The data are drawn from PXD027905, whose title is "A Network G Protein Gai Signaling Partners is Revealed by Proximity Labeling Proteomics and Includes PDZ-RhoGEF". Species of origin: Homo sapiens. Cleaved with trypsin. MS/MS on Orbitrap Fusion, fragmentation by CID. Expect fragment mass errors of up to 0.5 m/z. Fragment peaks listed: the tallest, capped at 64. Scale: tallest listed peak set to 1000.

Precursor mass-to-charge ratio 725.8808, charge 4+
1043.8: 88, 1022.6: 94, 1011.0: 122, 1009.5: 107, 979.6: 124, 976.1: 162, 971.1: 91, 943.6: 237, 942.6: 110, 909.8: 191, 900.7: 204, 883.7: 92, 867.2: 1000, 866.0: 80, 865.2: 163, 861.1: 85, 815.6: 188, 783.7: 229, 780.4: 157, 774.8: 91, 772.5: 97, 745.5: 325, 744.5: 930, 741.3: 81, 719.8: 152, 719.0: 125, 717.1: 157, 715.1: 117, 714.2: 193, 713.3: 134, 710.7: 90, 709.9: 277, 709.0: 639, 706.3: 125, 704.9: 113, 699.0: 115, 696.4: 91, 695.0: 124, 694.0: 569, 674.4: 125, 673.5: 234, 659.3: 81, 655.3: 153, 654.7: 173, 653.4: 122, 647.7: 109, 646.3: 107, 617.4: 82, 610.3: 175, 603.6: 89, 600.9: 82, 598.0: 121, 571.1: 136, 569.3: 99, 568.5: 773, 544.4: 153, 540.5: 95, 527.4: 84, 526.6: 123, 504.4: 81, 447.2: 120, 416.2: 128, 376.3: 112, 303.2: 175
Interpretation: [TMT6plex]-AHSGAAPWQPLAAPSGASAQAAEQLQR [confident]
Mods: a TMT 6/10/11-plex tag on the N-terminus | Calculated monoisotopic mass: 2899.4892 Da | Mass error: +1.7 ppm | Cleavages seen: 12 of 26 | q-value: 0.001 | Source protein: Interleukin-1 receptor-associated kinase 1 (IRAK1, P51617) | Position in protein: 554-580 | Stretches of unproven order: A1-A5, A6-W8, P10-A12, A13-G16, S18-A19, A22-E23, Q26-R27
Annotated peaks:
- y2, 303.2
- y3, 416.2
- b8++, 504.4
- y4, 544.4
- b9++, 568.5
- b5, 653.4
- y5 or b11++, 673.5
- b12++, 709.0
- y6, 744.5
- y6 isotope, 745.5
- y7, 815.6
- b16++, 865.2
- y18++, 883.7
- b17++, 900.7
- y8, 943.6
- b19++ or a8, 979.6
- b20++, 1043.8